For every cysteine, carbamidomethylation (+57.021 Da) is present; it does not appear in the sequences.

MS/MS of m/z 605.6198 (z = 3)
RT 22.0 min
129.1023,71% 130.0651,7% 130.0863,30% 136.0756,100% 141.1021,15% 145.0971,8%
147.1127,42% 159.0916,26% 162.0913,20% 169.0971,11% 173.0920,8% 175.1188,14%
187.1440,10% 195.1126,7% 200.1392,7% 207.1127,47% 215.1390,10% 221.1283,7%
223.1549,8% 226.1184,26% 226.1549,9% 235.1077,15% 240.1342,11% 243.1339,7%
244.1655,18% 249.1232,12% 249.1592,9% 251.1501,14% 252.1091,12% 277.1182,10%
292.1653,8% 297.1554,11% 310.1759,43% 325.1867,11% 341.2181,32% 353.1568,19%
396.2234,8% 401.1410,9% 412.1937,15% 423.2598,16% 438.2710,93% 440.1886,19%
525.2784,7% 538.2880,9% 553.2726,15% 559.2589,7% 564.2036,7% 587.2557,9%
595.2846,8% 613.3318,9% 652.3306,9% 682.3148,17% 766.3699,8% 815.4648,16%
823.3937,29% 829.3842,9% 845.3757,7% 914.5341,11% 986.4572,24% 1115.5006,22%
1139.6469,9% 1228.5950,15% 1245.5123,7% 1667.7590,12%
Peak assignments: y1 +K at 147.1127; y2 +Y at 310.1759; y3 +L at 423.2598; y4 +D at 538.2880; y5 +N at 652.3306; y6 +N at 766.3699; y7 +G at 823.3937; y8 +Y at 986.4572; y9 +E at 1115.5006; y10 +L at 1228.5950; y14 at 1667.7590; b2 +FS at 235.1077; b5 +TNH at 587.2557; b7 +LE at 829.3842; y1-H2O at 129.1023; y1-NH3 at 130.0863; y2-H2O at 292.1653; a2 at 207.1127; a5 at 559.2589; int. TNH at 353.1568; int. GNND at 401.1410; int. STNH at 440.1886; Imm-Y at 136.0756
Best candidate: FSTNHLEYGNNDLYK, probability 0.90
Calculated mass: 1813.8271 Da
Mass error: +5.7 ppm
Matched intensity: 50%
Backbone bonds with an ion: 12 of 14
Source protein: Ribosome biogenesis protein TSR1, putative (PF3D7_1451900, Q8IKV7)
Residues: 557-571
Neutral mass: 1813.838 Da
Order not fixed by the main ion series: T3-H5

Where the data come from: The sample was prepared from Plasmodium falciparum 3D7. Protein digestion was performed with trypsin. Data acquired on Q Exactive.